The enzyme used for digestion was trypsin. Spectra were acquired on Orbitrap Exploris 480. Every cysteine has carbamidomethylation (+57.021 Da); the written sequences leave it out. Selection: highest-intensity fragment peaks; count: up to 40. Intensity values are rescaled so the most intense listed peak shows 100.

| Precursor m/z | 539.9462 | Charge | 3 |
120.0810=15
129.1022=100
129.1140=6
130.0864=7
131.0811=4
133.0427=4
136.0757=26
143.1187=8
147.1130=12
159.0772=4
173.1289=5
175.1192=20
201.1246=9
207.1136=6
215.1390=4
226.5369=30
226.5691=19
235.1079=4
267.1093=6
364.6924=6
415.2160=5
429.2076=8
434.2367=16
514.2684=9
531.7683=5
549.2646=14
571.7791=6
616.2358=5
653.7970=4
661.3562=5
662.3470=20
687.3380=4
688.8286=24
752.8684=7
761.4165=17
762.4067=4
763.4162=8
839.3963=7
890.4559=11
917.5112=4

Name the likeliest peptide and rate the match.
* LKAYDHEVIDTSAR, 99%

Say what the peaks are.
- imm(R), 129.1140
- imm(Y), 136.0757
- y1, 175.1192
- b6(2+), 364.6924
- b7(2+), 429.2076
- y4, 434.2367
- y9(2+), 514.2684
- y5, 549.2646
- y10(2+), 571.7791
- y6, 662.3470
- y12(2+), 688.8286
- y13(2+), 752.8684
- y7, 761.4165
- b7-H2O, 839.3963
- y8, 890.4559

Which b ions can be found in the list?
b6 and b7.